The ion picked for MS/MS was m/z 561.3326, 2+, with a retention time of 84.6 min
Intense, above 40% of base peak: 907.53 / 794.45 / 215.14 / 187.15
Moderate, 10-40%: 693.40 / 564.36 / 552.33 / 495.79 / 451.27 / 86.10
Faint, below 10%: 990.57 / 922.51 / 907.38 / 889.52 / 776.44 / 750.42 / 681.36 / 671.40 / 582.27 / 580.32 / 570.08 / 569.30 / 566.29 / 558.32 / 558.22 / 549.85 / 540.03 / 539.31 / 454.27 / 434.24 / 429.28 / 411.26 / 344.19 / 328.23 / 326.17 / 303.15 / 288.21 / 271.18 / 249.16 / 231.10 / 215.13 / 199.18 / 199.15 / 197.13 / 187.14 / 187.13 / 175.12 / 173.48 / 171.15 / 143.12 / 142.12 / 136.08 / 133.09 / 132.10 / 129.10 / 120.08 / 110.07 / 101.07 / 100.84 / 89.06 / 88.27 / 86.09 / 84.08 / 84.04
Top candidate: TILTEIYRI
Confidence: 99%
Calculated monoisotopic mass: 1120.6492 Da
Error: +1.3 ppm
Intensity explained: 79%
Bond coverage: 7 of 8
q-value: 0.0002
Protein match: Ras-related protein Rab-11A (RAB11A, P62491)
Residues: 167-175
Protein's organism: Homo sapiens
Residues whose order the peaks leave open: T1-I2
Marked peaks: 84.04: imm(E-H2O); 86.10: imm(L/I); 132.10: y1; 136.08: imm(Y); 187.15: a2; 197.13: b2-H2O; 215.14: b2; 231.10: internal-TE; 271.18: y2-NH3; 288.21: y2; 326.17: internal-LTE-H2O; 328.23: b3; 344.19: internal-LTE; 411.26: b4-H2O; 429.28: b4; 434.24: y3-NH3; 451.27: y3; 454.27: y7^2+; 495.79: b8^2+; 552.33: precursor-H2O^2+; 558.32: b5; 564.36: y4; 671.40: b6; 693.40: y5; 776.44: y6-H2O; 794.45: y6; 889.52: y7-H2O; 907.53: y7; 990.57: b8

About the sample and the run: The sample was prepared from Homo sapiens. Conditions of this sample: run type: fraction series; strain: SK-N-MC expressing HLA-A*02:01; material: cells; health: Ewing sarcoma; treatment: interferon gamma; dose: 100 IU/mL; time: 24 h; extract: HLA class I peptides (bb7.2 immunoprecipitation); fraction: 5. Enzyme: none (no digestion step). Acquisition: HCD on Orbitrap Fusion.